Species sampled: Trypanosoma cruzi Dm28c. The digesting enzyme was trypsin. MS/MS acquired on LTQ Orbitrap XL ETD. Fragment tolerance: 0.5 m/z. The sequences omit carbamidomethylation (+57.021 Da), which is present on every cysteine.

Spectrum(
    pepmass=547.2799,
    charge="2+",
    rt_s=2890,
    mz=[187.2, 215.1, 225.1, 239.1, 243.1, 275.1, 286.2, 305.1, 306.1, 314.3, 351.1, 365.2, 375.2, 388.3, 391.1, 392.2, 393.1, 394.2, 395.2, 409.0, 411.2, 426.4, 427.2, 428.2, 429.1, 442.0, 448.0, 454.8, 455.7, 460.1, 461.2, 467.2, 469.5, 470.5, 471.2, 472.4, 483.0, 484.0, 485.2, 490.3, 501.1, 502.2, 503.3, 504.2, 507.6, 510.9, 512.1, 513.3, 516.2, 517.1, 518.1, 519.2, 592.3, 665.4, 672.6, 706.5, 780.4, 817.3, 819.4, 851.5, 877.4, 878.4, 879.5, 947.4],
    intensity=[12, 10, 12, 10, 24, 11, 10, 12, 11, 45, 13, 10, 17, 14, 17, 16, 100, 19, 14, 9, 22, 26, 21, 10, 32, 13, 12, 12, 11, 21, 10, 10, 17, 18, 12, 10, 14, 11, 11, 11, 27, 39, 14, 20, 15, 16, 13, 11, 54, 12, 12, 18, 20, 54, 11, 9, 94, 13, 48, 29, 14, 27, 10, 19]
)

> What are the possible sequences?
EIADFDKQK 0.99

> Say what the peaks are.
215.1 a2 | 225.1 b2-H2O | 243.1 b2 | 275.1 y2 | 286.2 a3 | 314.3 b3 | 411.2 b4-H2O | 426.4 y7++ | 429.1 b4 | 665.4 y5 | 780.4 y6 | 819.4 b7 | 851.5 y7 | 947.4 b8

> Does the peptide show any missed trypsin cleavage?
Missed cleavage count: 1; located after K7.

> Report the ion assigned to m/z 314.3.
Ion: b3. m/z: 314.3. Corresponds to the first 3 residues (EIA), charge 1+.

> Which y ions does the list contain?
y2, y5, y6 and y7.

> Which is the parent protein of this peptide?
Flagellar attachment zone protein 1 conserved domain-containing protein (TCDM_06504, V5BL02), residues 1323 to 1331.